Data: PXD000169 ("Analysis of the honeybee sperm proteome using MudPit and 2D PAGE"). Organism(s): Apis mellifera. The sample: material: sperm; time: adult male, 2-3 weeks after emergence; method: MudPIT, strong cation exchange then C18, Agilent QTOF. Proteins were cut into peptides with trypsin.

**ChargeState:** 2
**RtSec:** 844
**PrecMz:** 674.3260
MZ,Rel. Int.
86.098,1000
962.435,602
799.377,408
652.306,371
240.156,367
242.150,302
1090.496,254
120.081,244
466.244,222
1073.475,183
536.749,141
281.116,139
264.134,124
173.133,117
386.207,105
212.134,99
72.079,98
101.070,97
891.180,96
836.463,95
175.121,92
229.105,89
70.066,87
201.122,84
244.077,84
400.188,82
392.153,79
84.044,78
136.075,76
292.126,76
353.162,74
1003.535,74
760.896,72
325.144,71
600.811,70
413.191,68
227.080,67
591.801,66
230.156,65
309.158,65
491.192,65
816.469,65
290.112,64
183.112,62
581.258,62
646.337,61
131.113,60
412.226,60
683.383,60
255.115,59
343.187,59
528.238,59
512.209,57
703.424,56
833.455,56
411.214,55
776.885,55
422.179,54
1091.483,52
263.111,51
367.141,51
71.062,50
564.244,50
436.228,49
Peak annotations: 86.098 is imm(L/I) | 962.435 is y7 | 799.377 is y6 | 652.306 is y5 | 242.150 is int IQ | 1090.496 is y8 | 120.081 is imm(F) | 466.244 is y3 | 1073.475 is y8-NH3 | 536.749 is y8-H2O++ | 264.134 is int QY-CO | 173.133 is int SI-CO | 386.207 is b4 | 101.070 is imm(Q) | 175.121 is y1 | 201.122 is int SI | 400.188 is y6++ | 84.044 is imm(Q-NH3) | 136.075 is imm(Y) | 292.126 is int QY | 230.156 is a3 | 183.112 is int SI-H2O | 581.258 is y4 | 1091.483 is y8 iso1 | 564.244 is y4-NH3
Best candidate: GSIQYFADYQR (highly likely)
PTMs: none
Monoisotopic mass: 1346.6255 Da
Mass error: +8.8 ppm
Matched intensity: 62%
Cleavages seen: 7 of 10
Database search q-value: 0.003
Species: Apis mellifera
Peptide ends: one end was not made by the enzyme